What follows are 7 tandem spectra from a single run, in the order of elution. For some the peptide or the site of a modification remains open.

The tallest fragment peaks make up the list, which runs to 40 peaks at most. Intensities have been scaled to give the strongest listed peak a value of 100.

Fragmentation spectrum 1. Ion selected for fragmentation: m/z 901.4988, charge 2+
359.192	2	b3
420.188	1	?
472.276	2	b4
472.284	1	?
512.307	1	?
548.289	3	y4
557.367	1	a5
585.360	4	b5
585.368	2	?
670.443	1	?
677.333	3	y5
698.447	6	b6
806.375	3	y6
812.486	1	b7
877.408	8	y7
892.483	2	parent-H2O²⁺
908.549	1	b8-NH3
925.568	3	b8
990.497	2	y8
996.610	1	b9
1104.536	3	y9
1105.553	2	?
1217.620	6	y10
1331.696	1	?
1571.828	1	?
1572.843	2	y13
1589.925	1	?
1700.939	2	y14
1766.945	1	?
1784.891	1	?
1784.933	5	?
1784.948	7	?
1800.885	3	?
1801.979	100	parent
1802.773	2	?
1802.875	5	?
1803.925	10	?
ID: TKELLLNLAEEC[Carbamidomethyl]QLK
P(correct): 99%
Chemical formula: C78H136N20O26S; Monoisotopic mass: 1800.9655 Da; Explained intensity: 77%; Bond coverage: 11 of 14; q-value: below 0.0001; Source protein: Glucose-6-phosphate isomerase (pgi, A0A3M7TDS9); Protein's organism: Chryseobacterium nematophagum

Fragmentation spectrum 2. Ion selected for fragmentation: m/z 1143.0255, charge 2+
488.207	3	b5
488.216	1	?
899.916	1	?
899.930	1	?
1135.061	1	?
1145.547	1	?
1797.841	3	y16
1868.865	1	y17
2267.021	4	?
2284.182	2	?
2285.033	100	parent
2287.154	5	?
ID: SSQNAPGTFDAMHDAYINFAK
P(correct): 60%
Close rivals: another sequence or form (prob. 40%)

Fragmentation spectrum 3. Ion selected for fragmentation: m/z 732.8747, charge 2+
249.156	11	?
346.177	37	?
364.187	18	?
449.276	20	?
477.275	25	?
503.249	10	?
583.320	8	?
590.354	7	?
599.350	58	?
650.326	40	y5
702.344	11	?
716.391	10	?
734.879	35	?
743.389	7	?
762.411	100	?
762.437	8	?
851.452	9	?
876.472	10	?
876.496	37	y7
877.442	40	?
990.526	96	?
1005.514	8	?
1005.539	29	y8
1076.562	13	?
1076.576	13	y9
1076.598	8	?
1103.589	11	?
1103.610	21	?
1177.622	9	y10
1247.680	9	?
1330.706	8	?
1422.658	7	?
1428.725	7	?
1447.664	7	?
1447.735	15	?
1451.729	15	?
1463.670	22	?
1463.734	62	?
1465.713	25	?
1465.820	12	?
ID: ASETAELIFDNVR
P(correct): 99%
Chemical formula: C63H101N17O23; Monoisotopic mass: 1463.7256 Da; Explained intensity: 14%; Bond coverage: 5 of 12; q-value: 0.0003

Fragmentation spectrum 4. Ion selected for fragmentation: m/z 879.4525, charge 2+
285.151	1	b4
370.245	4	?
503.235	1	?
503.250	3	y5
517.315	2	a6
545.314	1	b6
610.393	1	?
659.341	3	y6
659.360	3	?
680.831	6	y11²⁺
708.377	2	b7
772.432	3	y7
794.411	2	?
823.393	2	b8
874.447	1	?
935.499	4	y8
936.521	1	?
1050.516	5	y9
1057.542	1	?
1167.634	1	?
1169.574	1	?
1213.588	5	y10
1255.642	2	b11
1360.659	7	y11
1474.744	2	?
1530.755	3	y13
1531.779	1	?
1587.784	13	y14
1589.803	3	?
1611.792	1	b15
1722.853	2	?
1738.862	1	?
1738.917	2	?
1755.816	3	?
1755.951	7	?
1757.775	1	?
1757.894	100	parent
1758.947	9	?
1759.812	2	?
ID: GIGGIFYDYIRPDSGK
P(correct): 99%
Chemical formula: C81H120N20O24; Monoisotopic mass: 1756.8784 Da; Explained intensity: 76%; Bond coverage: 11 of 15; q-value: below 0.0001; Source protein: coproporphyrinogen oxidase (D1632_01570, A0A3M7LDT3); Protein's organism: Chryseobacterium nematophagum

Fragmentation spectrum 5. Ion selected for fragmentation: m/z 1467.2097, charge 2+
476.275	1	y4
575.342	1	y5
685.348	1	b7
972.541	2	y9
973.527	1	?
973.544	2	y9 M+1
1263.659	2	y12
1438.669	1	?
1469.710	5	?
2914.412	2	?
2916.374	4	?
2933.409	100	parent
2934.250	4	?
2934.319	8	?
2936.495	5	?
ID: QGDVVSVTNSEYDLYYGAPSNVVLDTK
P(correct): 60%
Close rivals: another sequence or form (prob. 40%)

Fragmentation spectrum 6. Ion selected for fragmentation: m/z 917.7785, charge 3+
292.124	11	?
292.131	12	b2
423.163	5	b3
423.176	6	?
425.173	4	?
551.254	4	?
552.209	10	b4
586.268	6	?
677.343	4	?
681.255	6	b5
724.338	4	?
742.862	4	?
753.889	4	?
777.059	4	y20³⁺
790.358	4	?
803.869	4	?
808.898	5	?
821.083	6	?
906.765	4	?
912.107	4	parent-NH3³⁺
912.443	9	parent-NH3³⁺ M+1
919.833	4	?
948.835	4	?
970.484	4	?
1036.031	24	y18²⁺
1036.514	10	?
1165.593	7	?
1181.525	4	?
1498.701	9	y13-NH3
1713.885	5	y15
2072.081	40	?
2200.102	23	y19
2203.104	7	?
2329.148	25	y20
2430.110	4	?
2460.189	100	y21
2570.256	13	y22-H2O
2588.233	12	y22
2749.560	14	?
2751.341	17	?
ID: YQMEEPFLVVATQNPIEHEGTYR
P(correct): 90%
Chemical formula: C123H183N31O39S; Monoisotopic mass: 2750.3010 Da; Explained intensity: 59%; Bond coverage: 6 of 22; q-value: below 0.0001

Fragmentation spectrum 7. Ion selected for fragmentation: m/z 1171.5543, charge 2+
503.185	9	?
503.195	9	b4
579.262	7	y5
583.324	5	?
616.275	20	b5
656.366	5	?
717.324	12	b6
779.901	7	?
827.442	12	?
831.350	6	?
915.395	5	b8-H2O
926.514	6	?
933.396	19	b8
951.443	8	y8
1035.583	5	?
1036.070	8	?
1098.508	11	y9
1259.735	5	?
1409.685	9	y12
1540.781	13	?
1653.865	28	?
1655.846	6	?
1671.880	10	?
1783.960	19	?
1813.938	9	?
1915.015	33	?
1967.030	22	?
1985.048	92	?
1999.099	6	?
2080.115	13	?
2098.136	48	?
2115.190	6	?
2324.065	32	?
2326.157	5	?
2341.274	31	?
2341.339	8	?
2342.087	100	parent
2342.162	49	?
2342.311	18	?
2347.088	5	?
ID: DC[Carbamidomethyl]NILTDTPTIFC[Carbamidomethyl]VLTDDTK
P(correct): 90%
Chemical formula: C99H160N24O37S2; Monoisotopic mass: 2341.0818 Da; Explained intensity: 28%; Bond coverage: 7 of 19; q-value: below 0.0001; Source protein: 6,7-dimethyl-8-ribityllumazine synthase (ribH, A0A3M7LFM8); Protein's organism: Chryseobacterium nematophagum

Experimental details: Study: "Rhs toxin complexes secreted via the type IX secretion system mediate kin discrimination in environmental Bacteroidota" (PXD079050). Sample species: Chryseobacterium nematophagum. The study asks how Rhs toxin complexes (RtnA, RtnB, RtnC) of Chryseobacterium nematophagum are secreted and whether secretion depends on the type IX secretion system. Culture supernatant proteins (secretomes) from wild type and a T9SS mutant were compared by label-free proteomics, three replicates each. The protein sample was treated with trypsin for digestion. Spectrometer: timsTOF HT.